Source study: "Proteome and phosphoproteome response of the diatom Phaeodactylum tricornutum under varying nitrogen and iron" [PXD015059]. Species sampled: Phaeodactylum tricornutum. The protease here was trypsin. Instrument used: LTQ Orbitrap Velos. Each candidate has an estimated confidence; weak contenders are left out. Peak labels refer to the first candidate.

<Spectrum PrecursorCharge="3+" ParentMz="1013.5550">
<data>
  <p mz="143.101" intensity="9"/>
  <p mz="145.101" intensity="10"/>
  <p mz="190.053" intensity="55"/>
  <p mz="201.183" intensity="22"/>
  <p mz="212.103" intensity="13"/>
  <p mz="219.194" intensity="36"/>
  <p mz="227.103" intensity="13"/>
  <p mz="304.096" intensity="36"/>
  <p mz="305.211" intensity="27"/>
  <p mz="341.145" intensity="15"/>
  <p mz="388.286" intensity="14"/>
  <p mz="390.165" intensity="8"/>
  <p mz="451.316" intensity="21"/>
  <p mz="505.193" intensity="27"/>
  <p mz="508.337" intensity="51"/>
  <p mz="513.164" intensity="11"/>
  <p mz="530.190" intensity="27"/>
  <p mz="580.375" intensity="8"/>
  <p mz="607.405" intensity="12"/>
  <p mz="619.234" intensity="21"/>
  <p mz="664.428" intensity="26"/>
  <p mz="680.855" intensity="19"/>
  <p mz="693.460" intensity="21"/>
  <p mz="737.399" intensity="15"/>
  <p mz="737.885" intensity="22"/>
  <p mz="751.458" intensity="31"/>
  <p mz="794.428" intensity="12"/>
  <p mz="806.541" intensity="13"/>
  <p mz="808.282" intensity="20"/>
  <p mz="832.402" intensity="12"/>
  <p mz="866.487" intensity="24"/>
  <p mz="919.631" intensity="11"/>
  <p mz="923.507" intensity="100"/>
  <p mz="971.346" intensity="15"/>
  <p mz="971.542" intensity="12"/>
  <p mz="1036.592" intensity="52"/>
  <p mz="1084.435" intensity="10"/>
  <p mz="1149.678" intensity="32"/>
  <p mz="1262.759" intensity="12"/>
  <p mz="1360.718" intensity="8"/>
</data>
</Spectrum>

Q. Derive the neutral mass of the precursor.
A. That works out to 3037.643 Da: (m/z − 1.00728) × 3.

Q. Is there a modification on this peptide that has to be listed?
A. Yes, the peptide bears acetylation on the N-terminus, oxidation on M1, an iTRAQ 8-plex tag on K10 and an iTRAQ 8-plex tag on K21.

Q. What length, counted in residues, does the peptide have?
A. It contains 21 residues.

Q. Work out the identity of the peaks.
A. 451.316 (y1 +K[+304.2054]) | 508.337 (y2 +G) | 607.405 (y3 +V) | 664.428 (y4 +G) | 751.458 (y5 +S) | 866.487 (y6 +D) | 923.507 (y7 +G) | 1036.592 (y8 +I) | 1149.678 (y9 +L) | 1262.759 (y10 +L) | 190.053 (b1 +[+42.0106]-M[+15.9949]) | 304.096 (b2 +N) | 530.190 (b4 +PE) | 808.282 (b6 +YD) | 971.346 (b7 +Y) | 1084.435 (b8 +L) | 832.402 (b10^2+ +FK[+304.2054]) | 513.164 (b4-17) | 212.103 (int. NP) | 227.103 (int. PE) | 341.145 (int. NPE) | 390.165 (int. PEY) | 505.193 (int. PEYD) | 580.375 (int. FK[+304.2054]) | 693.460 (int. LFK[+304.2054]) | 806.541 (int. LFK[+304.2054]L) | 305.211 (intact tag)

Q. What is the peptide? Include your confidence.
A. [+42.0106]-M[+15.9949]NPEYDYLFK[+304.2054]LLLIGDSGVGK[+304.2054] [high, 99%]

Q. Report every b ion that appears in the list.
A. b1, b2, b4, b6, b7, b8 and b10.

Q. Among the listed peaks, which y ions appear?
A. y1, y2, y3, y4, y5, y6, y7, y8, y9 and y10.

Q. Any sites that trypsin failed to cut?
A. 1, after K10.